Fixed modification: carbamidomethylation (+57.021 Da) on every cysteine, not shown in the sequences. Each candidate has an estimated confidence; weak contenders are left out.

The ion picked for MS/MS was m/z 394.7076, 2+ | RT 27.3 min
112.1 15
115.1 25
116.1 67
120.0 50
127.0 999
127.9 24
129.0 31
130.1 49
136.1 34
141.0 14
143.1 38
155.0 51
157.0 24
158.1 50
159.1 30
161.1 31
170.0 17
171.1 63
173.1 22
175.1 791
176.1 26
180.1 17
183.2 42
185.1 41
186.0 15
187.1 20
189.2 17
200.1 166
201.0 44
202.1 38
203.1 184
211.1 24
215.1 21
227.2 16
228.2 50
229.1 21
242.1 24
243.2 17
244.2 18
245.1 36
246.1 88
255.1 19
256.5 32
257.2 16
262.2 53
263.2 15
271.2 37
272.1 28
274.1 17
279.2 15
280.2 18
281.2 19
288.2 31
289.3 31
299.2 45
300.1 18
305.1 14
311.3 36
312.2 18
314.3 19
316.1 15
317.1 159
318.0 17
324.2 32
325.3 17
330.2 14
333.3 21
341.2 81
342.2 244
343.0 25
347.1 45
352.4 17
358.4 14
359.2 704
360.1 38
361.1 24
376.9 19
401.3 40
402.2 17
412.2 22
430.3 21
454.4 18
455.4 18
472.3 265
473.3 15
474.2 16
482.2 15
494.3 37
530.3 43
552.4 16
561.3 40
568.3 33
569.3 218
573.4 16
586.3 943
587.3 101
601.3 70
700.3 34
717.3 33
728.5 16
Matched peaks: 158.1 is y1-NH3; 175.1 is y1 or a2; 185.1 is b2-H2O; 203.1 is b2; 245.1 is y2-NH3; 262.2 is y2; 299.2 is b3-H2O; 317.1 is b3; 341.2 is y3-H2O; 342.2 is y3-NH3; 359.2 is y3; 360.1 is y3 iso1; 412.2 is b4-H2O; 430.3 is b4; 472.3 is y4; 473.3 is y4 iso1; 568.3 is y5-H2O; 569.3 is y5-NH3; 586.3 is y5; 587.3 is y5 iso1; 700.3 is y6-NH3; 717.3 is y6
Peptide: AMNLPSR, 99%
Molecular formula: C32H57N11O10S | Precursor error: -0.5 ppm | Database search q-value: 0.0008 | Source protein: Biopolymer transporter TolR (tolR, A0A147HRG3) | Order not shown by the fragments: S6-R7

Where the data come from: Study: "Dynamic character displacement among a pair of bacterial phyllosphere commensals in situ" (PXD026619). Species listed for the study: Rhizobium sp. Leaf68 and Sphingomonas sp. Leaf257. Cell pellets lysed in urea with sonication, reduced, alkylated, trypsin digested, C18 desalted; analysed by nanoUPLC on Orbitrap Fusion Tribrid, 3% ACN/0.1% FA resolubilization. Peptides were generated by digestion with trypsin. Spectra from Orbitrap Fusion, fragmentation method HCD. Fragment masses are of low resolution, good to about 0.5 m/z.